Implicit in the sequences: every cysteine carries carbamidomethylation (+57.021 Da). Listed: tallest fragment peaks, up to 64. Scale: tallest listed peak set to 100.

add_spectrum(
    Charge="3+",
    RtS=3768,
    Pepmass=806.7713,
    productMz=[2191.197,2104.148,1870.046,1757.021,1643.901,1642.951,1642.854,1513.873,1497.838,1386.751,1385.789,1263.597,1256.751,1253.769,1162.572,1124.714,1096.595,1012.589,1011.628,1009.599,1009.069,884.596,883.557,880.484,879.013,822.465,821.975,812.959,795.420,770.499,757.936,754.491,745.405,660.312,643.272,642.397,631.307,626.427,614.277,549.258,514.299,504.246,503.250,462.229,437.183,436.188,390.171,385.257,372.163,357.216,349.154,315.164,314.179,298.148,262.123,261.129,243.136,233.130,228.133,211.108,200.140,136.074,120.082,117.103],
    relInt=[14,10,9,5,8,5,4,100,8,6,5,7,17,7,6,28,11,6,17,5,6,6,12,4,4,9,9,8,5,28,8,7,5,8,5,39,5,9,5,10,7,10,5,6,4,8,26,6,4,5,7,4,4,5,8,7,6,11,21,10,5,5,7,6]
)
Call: VQSSFNLEPYEIQIKPLREK [near certain]
Mods: none
Calculated mass: 2417.2955 Da
Share of listed intensity explained: 58%
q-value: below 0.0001
Stretches of unproven order: V1-Q2, N6-L7, P9-Y10, P16-K20
Peak assignments:
1513.873	y12
642.397	y5
770.499	y6
1124.714	y9
228.133	b2
1011.628	y8
2191.197	y18
883.557	y7
211.108	b2-NH3
504.246	internal FNLE
2104.148	y17
549.258	b5
821.975	y13 2+
1870.046	y15
812.959	y13-H2O 2+
120.082	F immonium
1253.769	y10
349.154	internal SFN
243.136	internal LE
1009.069	y16 2+
503.250	internal LEPY
136.074	Y immonium
200.140	a2
631.307	internal PYEIQ
315.164	b3

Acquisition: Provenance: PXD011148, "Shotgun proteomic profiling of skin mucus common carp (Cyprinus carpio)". organism=Cyprinus carpio. Conditions of this sample: material: skin mucus; treatment: non-exposed control; group: non-exposed control. The digesting enzyme was trypsin. Instrument | TripleTOF 5600.